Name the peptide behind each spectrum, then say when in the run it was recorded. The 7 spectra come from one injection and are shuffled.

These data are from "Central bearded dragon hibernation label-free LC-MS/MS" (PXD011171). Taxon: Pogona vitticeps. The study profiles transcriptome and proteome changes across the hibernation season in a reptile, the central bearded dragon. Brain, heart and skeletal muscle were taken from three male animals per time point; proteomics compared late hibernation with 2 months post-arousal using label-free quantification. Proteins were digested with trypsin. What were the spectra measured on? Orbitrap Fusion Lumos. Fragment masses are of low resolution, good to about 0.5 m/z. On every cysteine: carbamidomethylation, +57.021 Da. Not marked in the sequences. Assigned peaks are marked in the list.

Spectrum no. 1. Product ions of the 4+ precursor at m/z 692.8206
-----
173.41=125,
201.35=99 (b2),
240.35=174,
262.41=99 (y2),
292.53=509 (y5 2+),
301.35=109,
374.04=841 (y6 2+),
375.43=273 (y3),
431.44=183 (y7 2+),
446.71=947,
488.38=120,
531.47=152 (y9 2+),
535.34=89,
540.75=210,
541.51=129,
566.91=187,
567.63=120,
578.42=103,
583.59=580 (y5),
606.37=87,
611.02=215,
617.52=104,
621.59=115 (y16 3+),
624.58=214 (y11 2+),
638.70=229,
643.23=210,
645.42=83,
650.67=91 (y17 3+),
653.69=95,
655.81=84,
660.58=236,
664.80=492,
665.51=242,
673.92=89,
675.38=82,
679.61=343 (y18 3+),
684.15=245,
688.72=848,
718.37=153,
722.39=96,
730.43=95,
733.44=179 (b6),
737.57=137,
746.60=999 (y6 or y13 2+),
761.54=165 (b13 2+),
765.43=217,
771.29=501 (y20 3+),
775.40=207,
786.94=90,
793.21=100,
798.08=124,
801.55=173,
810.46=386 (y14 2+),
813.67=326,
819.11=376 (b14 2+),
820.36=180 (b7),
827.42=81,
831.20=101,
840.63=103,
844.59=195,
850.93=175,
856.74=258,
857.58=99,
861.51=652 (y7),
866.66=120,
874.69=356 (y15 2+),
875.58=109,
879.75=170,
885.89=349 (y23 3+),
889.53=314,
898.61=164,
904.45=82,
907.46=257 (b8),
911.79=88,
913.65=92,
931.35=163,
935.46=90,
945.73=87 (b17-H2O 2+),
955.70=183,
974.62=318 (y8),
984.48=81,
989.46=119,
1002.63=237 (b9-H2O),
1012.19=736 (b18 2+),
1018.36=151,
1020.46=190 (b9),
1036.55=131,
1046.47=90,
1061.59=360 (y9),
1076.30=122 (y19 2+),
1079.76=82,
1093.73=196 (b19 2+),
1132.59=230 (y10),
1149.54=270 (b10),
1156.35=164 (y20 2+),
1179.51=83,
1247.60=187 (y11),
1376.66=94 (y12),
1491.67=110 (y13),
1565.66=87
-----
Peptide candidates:
- LSEKCDSSLEKDEDASLDYHAISR	0.99
Eluted at 45.0 min

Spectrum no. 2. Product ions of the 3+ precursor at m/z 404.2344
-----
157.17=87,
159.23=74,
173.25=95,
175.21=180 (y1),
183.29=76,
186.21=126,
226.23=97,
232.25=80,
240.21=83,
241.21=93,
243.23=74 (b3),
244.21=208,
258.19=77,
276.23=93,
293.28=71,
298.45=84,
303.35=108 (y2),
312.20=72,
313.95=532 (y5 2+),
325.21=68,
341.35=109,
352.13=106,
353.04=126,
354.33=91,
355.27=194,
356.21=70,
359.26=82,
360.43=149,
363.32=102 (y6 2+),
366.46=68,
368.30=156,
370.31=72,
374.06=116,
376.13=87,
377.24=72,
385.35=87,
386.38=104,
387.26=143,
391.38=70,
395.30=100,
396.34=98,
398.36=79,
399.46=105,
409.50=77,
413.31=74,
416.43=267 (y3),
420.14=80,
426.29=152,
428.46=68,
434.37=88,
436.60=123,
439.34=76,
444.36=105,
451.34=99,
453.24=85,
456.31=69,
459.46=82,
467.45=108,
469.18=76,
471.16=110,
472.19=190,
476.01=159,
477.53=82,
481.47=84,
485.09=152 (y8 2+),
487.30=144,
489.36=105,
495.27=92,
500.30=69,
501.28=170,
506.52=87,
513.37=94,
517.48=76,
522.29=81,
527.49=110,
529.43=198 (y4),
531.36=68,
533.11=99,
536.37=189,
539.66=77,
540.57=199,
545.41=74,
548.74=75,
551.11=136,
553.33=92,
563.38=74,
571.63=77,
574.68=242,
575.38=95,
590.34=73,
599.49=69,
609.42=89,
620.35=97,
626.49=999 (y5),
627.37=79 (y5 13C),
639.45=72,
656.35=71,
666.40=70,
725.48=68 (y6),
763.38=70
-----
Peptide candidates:
- GGQENVPILKR	0.99
Eluted at 40.3 min

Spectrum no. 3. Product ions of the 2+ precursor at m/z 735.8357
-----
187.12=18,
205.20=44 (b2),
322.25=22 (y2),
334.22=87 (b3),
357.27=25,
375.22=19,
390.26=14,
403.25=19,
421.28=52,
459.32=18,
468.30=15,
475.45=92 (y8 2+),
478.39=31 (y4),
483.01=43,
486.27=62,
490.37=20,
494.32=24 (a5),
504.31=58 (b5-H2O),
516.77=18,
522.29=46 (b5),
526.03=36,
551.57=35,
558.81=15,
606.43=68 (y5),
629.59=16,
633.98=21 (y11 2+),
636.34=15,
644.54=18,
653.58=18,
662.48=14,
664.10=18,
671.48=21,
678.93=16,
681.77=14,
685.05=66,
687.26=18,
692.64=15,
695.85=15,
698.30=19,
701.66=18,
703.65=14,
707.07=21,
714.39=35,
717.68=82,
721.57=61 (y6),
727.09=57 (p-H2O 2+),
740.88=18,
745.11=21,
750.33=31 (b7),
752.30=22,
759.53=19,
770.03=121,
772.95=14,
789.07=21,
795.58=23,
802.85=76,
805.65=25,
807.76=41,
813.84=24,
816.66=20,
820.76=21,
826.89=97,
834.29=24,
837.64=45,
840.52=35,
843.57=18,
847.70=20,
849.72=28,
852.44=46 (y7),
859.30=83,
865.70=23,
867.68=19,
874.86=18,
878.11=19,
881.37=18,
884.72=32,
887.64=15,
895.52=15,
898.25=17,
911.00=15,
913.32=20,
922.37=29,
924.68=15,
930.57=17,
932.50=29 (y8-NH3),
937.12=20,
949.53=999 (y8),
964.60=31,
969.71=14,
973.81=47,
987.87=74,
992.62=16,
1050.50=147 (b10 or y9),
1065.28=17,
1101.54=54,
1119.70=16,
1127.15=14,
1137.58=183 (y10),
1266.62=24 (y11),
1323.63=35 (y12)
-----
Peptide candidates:
- FGESTPMDQGVFR	0.99
Eluted at 52.9 min

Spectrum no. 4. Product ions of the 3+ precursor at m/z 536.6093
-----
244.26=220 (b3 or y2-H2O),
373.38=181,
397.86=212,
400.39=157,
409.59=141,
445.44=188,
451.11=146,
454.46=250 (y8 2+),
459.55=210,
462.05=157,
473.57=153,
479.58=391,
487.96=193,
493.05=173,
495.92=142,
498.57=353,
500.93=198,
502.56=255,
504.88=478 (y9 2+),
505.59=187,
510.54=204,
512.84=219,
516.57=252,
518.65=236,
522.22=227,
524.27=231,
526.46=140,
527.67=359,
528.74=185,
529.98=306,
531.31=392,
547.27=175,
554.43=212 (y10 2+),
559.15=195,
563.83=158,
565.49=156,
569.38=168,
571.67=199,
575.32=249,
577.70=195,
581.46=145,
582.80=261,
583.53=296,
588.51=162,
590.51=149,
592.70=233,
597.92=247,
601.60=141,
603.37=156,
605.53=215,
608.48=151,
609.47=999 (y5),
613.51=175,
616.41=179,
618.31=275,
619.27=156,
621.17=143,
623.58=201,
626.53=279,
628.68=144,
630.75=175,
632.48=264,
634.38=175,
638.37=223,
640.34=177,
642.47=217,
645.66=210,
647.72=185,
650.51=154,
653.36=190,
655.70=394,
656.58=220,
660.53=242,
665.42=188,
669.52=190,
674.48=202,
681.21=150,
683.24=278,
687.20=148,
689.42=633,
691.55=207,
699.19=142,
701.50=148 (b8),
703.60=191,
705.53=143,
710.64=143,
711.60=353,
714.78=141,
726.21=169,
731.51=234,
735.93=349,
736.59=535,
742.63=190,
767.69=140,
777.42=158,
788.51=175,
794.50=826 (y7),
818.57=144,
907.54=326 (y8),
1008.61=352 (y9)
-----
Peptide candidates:
- AGDEAGVTLGQPHLSR	0.99
Eluted at 43.2 min

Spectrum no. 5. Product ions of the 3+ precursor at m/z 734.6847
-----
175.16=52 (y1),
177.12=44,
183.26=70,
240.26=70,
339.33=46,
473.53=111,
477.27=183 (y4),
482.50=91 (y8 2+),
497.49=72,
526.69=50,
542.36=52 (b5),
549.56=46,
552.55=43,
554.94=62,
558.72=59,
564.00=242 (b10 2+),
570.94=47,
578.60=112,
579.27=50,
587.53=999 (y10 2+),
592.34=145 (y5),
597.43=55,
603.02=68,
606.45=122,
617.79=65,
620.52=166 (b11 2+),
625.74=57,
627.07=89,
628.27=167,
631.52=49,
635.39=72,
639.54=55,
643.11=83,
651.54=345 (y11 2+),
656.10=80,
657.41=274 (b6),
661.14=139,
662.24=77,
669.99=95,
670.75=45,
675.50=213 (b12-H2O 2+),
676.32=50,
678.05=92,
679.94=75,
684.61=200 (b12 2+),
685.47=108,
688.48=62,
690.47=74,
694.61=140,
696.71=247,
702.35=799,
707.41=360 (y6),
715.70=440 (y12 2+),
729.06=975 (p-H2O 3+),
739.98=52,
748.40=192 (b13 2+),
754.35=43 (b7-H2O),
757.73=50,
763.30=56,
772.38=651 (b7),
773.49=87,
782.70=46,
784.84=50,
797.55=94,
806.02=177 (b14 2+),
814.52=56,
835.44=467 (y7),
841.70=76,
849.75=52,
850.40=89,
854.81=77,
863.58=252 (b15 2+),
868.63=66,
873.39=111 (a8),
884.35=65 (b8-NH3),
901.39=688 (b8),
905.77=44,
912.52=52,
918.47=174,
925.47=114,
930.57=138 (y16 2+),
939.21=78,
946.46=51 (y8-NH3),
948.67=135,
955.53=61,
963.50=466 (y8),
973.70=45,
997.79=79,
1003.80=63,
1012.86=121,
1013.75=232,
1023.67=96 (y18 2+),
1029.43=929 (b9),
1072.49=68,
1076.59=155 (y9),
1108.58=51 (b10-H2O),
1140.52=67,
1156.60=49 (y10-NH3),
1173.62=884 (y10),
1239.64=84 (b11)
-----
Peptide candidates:
- RGEAQDDEKPIQKDDSNTR	0.99
Eluted at 28.4 min

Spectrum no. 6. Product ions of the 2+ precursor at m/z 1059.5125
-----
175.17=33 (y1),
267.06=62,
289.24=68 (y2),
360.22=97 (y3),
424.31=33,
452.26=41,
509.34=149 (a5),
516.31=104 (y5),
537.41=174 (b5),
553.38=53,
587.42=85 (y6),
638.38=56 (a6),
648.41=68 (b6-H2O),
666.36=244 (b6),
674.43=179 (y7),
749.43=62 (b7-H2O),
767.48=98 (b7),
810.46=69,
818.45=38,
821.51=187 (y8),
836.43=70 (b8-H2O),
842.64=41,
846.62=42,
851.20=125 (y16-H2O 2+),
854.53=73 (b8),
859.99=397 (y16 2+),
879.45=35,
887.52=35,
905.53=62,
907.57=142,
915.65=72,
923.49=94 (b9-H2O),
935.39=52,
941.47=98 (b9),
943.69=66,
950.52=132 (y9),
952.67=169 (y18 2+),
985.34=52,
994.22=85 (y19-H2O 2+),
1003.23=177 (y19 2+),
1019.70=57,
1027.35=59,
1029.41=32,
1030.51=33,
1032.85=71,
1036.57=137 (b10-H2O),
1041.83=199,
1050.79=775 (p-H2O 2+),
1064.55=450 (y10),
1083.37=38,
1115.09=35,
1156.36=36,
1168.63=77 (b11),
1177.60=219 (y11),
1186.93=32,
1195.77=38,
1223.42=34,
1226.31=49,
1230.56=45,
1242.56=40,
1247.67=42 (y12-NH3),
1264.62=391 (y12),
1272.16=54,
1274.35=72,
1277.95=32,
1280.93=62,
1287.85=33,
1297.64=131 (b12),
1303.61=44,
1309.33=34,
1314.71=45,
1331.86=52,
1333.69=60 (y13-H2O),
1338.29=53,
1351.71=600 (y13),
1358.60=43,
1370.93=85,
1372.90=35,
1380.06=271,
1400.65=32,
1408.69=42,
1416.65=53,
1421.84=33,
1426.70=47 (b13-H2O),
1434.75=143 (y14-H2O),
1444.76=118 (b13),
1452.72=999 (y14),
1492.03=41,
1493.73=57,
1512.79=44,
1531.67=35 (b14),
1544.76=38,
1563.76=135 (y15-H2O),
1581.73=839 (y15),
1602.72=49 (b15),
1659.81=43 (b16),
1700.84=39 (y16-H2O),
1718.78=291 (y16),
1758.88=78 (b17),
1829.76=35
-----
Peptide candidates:
- LTGQHETSSINEFSAGVANR	0.99
Eluted at 45.7 min

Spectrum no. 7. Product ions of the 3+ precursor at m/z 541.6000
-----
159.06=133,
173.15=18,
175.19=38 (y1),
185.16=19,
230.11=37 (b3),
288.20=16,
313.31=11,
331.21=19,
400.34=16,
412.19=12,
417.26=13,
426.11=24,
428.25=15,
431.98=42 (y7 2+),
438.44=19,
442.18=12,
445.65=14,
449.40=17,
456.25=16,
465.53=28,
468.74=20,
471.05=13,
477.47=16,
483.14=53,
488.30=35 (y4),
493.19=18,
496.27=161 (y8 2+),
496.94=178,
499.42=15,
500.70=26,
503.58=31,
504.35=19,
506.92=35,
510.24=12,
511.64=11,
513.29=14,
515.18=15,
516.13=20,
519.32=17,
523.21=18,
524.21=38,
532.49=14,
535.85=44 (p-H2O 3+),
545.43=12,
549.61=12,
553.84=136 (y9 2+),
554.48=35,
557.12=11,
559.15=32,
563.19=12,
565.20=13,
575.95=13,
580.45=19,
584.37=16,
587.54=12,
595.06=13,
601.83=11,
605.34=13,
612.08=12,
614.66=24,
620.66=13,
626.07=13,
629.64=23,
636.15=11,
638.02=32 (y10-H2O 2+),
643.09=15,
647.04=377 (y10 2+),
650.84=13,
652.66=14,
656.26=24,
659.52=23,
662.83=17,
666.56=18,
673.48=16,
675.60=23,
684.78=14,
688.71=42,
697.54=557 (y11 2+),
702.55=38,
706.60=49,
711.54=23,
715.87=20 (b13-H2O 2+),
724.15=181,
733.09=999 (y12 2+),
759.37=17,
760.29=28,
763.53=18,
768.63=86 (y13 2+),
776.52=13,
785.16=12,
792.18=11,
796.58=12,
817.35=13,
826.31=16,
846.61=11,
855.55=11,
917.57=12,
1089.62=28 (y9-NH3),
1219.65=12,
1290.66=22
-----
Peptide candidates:
- SAATWDERFAALER	0.99
Eluted at 55.3 min